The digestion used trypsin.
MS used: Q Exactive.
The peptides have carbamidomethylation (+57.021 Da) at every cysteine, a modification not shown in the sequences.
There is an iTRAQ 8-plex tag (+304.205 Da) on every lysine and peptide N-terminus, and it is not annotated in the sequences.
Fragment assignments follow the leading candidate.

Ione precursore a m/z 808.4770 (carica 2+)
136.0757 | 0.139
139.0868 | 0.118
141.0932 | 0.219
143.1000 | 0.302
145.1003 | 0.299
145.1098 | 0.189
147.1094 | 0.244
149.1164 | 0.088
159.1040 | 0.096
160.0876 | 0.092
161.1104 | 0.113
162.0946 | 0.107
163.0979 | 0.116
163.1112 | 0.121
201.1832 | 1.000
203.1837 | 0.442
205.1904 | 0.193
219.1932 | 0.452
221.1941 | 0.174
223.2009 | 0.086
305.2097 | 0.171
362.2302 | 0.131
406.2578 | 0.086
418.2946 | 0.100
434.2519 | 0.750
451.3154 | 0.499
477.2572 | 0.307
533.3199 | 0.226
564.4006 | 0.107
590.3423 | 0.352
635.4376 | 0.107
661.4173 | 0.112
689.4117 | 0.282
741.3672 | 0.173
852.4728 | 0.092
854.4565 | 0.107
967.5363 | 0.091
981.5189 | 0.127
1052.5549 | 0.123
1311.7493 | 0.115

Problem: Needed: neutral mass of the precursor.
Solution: With 1.00728 as the proton mass, (m/z − 1.00728) × 2 = 1614.939 Da.

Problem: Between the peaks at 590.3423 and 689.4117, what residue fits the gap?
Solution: The two peaks differ by 99.0694; this matches valine (V), residue mass 99.0684.

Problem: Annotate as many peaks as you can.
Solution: y1 = 451.3154, y2 = 564.4006, y3 = 635.4376, b1 = 434.2519, b2 = 533.3199, b3 = 590.3423, b4 = 689.4117, b5 = 852.4728, b6 = 981.5189, b7 = 1052.5549, a1 = 406.2578, a4 = 661.4173, Imm-Y = 136.0757, tag ion = 305.2097

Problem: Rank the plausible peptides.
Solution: EVGVYEALK (high, 99%)

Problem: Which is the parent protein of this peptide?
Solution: Malate dehydrogenase, cytoplasmic (MDH1, P40925), residues 206 to 214.